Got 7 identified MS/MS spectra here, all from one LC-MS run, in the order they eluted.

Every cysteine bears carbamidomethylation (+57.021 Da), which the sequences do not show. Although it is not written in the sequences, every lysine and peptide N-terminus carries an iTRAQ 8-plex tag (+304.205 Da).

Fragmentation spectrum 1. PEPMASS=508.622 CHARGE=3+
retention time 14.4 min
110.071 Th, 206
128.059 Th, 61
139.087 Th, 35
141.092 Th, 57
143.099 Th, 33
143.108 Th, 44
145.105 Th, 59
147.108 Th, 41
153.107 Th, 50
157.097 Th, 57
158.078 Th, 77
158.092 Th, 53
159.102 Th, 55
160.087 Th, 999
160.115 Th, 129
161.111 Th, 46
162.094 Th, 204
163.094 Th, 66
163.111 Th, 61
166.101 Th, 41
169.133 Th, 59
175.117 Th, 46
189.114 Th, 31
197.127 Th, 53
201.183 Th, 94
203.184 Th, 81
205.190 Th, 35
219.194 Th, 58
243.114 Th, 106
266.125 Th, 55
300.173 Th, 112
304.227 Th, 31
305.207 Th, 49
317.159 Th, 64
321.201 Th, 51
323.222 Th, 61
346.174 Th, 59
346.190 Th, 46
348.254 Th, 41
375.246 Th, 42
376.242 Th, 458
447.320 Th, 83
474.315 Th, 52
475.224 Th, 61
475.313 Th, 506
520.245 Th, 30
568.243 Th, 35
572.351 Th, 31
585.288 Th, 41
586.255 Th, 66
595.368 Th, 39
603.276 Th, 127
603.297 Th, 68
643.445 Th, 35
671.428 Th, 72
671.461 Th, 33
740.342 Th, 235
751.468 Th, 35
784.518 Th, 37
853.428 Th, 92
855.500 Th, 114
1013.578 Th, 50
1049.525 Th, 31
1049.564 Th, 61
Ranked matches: {"AVPVIHQEGNR": "secure, 99%"}
Theoretical neutral mass: 1522.8523 Da
Peak annotations:
- 175.117: y1
- 475.224: y4
- 603.276: y5
- 740.342: y6
- 853.428: y7
- 1049.564: y9
- 376.242: b1
- 475.313: b2
- 671.428: b4
- 784.518: b5
- 158.092: y1-17
- 586.255: y5-17
- 348.254: a1
- 447.320: a2
- 643.445: a4
- 110.071: imm. H

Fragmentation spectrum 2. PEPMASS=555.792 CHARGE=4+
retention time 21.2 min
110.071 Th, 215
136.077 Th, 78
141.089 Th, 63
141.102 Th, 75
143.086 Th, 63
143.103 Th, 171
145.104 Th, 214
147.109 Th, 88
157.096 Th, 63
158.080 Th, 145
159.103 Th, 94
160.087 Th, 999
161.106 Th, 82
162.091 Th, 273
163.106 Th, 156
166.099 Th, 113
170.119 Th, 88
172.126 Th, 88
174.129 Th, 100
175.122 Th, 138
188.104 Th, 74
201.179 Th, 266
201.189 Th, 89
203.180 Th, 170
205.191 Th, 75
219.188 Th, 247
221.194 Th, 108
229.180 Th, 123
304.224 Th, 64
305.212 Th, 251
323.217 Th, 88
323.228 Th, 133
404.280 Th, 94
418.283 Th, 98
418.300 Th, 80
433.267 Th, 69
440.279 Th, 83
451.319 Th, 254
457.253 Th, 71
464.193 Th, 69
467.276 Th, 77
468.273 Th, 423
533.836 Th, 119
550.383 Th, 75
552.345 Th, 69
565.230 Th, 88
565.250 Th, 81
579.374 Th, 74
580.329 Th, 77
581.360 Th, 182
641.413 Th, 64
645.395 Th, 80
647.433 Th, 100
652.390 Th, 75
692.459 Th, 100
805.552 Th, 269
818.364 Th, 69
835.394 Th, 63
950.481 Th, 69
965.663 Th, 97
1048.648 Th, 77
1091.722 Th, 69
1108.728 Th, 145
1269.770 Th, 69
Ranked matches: {"YLAADKDGNVTCER": "probable, 90%"}
Theoretical neutral mass: 2219.1466 Da
Peak annotations:
- 175.122: y1
- 464.193: y3
- 565.230: y4
- 468.273: b1
- 581.360: b2
- 652.390: b3
- 950.481: b12-17^2+
- 440.279: a1
- 136.077: imm. Y
- 305.212: cleaved tag

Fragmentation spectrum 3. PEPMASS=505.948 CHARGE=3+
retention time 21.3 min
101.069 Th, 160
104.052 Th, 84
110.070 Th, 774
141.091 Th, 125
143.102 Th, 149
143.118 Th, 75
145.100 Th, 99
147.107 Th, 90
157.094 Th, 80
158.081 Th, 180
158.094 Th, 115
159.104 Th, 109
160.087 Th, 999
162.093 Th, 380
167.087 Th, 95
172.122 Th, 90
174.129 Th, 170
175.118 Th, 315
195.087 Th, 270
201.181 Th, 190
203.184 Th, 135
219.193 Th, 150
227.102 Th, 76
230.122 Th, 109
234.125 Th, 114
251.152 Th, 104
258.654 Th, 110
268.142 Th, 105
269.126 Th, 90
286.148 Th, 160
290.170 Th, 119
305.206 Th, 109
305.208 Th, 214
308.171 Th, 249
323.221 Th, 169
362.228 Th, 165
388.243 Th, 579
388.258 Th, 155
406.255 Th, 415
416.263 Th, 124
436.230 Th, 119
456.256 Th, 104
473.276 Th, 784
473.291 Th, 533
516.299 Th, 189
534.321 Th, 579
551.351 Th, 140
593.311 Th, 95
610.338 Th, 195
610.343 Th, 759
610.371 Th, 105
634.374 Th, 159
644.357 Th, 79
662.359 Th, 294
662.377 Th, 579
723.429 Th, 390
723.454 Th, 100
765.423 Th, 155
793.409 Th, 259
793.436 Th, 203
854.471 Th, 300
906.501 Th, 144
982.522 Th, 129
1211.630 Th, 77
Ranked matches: {"TQQMLHGLQR": "secure, 99%"}
Theoretical neutral mass: 1514.8294 Da
Peak annotations:
- 175.118: y1
- 416.263: y3
- 473.276: y4
- 610.343: y5
- 723.429: y6
- 854.471: y7
- 982.522: y8
- 406.255: b1
- 534.321: b2
- 662.377: b3
- 793.409: b4
- 906.501: b5
- 158.094: y1-17
- 286.148: y2-17
- 456.256: y4-17
- 593.311: y5-17
- 516.299: b2-18
- 644.357: b3-18
- 662.359: b9-18^2+
- 634.374: a3
- 765.423: a4
- 195.087: int HG
- 251.152: int LH
- 308.171: int LHG
- 436.230: int HGLQ
- 101.069: imm. Q
- 104.052: imm. M
- 110.070: imm. H

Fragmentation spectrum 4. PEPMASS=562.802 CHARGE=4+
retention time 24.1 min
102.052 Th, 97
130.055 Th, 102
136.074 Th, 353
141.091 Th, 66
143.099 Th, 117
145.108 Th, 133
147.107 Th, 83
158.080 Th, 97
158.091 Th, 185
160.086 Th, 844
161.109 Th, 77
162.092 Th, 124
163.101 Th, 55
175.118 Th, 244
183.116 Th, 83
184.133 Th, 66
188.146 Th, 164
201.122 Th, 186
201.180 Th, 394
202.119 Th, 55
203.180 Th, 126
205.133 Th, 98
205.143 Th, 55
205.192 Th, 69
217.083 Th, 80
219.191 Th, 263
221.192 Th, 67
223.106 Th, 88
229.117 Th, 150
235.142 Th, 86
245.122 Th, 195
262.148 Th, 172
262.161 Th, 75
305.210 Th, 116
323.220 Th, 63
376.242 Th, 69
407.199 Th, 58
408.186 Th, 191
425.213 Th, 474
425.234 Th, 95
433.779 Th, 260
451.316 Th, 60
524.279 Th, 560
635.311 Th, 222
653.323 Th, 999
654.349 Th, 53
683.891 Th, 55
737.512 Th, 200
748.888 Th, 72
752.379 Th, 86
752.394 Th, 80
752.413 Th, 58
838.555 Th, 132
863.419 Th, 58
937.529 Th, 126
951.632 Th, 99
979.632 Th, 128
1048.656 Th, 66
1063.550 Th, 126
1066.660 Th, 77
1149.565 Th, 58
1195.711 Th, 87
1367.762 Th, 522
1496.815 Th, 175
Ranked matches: {"KEISEGDEVEVYSR": "secure, 99%"}
Theoretical neutral mass: 2247.1844 Da
Peak annotations:
- 175.118: y1
- 262.148: y2
- 425.213: y3
- 524.279: y4
- 653.323: y5
- 752.394: y6
- 737.512: b1
- 433.779: b2^2+
- 979.632: b3
- 1066.660: b4
- 1195.711: b5
- 1367.762: b7
- 1496.815: b8
- 158.091: y1-17
- 245.122: y2-17
- 407.199: y3-18
- 408.186: y3-17
- 635.311: y5-18
- 863.419: y7-18
- 1048.656: b4-18
- 838.555: a2
- 951.632: a3
- 201.122: int IS
- 229.117: int EV
- 136.074: imm. Y
- 305.210: cleaved tag

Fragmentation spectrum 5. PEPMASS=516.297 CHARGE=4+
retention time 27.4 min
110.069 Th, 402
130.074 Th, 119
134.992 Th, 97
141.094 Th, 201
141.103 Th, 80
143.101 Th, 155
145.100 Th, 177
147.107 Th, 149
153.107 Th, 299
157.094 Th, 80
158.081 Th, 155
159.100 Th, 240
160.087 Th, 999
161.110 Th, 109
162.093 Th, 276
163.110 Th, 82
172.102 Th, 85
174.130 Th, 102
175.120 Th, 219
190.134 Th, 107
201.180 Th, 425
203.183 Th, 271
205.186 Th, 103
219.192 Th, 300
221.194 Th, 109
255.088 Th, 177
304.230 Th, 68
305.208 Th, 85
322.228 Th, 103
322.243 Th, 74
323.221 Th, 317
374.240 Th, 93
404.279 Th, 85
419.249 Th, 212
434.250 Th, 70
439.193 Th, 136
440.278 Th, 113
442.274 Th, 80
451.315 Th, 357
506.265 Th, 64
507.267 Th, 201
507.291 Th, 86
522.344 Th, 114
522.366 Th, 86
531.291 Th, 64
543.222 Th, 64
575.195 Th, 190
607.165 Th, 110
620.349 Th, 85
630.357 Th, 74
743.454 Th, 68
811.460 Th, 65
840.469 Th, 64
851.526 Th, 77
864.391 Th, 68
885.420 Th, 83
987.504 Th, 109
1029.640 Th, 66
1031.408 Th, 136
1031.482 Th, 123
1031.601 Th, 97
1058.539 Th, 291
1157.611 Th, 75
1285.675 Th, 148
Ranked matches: {"SDIHTEAVQAALAK": "secure, 99%"}
Theoretical neutral mass: 2061.1680 Da
Peak annotations:
- 451.315: y1
- 507.267: b2
- 620.349: b3
- 987.504: b6
- 1058.539: b7
- 1157.611: b8
- 1285.675: b9
- 110.069: imm. H

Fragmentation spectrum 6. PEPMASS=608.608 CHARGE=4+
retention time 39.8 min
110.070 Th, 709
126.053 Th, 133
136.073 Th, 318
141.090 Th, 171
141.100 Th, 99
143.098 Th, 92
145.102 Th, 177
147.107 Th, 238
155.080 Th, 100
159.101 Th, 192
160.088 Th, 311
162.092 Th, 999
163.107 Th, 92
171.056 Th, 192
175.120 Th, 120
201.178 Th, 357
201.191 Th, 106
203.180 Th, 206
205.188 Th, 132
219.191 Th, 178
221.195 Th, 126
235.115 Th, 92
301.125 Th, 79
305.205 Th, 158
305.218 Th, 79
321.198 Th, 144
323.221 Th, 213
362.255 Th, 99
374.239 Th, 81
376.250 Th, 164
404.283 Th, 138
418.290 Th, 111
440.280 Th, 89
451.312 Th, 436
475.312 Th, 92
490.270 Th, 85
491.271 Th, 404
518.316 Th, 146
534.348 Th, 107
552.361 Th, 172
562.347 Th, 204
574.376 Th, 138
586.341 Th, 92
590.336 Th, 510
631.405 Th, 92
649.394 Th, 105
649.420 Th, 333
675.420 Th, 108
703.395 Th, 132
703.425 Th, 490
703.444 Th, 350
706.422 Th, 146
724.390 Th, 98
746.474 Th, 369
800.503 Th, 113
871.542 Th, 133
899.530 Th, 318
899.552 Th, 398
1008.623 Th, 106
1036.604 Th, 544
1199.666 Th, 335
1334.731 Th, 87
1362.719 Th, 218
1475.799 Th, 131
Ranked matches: {"ADVIPVHYYLIPPPTK": "secure, 99%"}
Theoretical neutral mass: 2430.4136 Da
Peak annotations:
- 451.312: y1
- 552.361: y2
- 649.420: y3
- 746.474: y4
- 376.250: b1
- 491.271: b2
- 590.336: b3
- 703.425: b4
- 899.552: b6
- 1036.604: b7
- 1199.666: b8
- 1362.719: b9
- 1475.799: b10
- 534.348: y2-18
- 631.405: y3-18
- 562.347: a3
- 1334.731: a9
- 301.125: int HY
- 110.070: imm. H
- 136.073: imm. Y

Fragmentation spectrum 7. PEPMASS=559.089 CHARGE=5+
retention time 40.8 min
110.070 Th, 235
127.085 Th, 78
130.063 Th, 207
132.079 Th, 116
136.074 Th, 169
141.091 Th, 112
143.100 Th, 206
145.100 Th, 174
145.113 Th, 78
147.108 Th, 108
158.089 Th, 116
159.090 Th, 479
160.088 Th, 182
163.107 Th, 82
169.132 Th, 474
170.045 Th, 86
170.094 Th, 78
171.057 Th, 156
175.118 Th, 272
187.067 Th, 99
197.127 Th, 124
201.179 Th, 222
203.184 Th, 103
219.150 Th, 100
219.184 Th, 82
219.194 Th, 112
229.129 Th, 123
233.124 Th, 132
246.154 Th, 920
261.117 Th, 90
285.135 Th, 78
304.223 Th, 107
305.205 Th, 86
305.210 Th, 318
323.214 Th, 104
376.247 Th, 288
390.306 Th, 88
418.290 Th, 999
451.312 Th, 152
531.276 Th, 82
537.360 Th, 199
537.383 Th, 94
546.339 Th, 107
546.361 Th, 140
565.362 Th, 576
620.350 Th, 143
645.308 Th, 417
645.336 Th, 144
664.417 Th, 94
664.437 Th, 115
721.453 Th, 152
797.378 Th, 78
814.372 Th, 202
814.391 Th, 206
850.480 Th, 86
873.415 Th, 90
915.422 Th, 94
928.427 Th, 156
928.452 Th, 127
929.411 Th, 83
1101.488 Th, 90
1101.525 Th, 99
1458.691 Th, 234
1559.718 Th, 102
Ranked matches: {"LFVGEPVWTPYNRPADHFDAR": "secure, 99%"}
Theoretical neutral mass: 2790.4185 Da
Peak annotations:
- 175.118: y1
- 246.154: y2
- 645.308: y5
- 928.427: y8
- 1458.691: y12
- 1559.718: y13
- 873.415: y14^2+
- 418.290: b1
- 565.362: b2
- 664.437: b3
- 721.453: b4
- 229.129: y2-17
- 390.306: a1
- 537.360: a2
- 169.132: int PV-28
- 197.127: int PV
- 285.135: int HF
- 110.070: imm. H
- 136.074: imm. Y
- 159.090: imm. W
- 305.210: cleaved tag

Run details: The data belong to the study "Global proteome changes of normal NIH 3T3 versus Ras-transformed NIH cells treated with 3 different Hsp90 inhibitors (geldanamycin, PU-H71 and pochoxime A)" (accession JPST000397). Source organism: Mus musculus. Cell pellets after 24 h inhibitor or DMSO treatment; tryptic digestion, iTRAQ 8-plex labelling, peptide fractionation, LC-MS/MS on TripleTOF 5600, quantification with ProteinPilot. Experimental condition: material: cultured fibroblast cells; time: 24 h treatment; medium: DMEM with 10% fetal bovine serum; mixed in run: normal NIH-3T3 and Ras-transformed NIH-3T3 cells treated with vehicle (DMSO), geldanamycin, PU-H71 or pochoxime A. The proteins were cleaved with trypsin. The measurements were made on TripleTOF 5600.